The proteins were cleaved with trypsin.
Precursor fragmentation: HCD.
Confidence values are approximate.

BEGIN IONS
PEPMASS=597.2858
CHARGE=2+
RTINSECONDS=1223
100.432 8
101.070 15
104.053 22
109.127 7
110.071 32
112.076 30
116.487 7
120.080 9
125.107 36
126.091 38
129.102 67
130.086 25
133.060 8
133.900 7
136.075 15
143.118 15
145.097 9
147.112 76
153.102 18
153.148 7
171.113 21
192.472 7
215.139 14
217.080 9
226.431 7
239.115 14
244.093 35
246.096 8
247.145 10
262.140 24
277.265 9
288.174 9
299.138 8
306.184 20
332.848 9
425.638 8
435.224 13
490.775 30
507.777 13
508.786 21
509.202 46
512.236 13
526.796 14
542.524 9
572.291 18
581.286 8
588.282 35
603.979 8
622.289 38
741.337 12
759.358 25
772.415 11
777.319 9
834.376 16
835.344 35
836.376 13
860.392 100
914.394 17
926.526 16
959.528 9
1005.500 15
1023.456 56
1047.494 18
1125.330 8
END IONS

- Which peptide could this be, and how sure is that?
  [Acetyl]-KYTHLSC[Carbamidomethyl]DK
Conf.: very high, 99%
Other contenders: none close

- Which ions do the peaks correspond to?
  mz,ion
147.112,y1
262.140,y2
509.202,y4
622.289,y5
860.392,y7
1023.456,y8
512.236,y8 2+
171.113,b1
435.224,b3
572.291,b4
129.102,y1-H2O
130.086,y1-NH3
246.096,y4-H2O 2+
741.337,y6-H2O
143.118,a1
306.184,a2
588.282,prec-H2O 2+
239.115,int TH
110.071,imm(H)
136.075,imm(Y)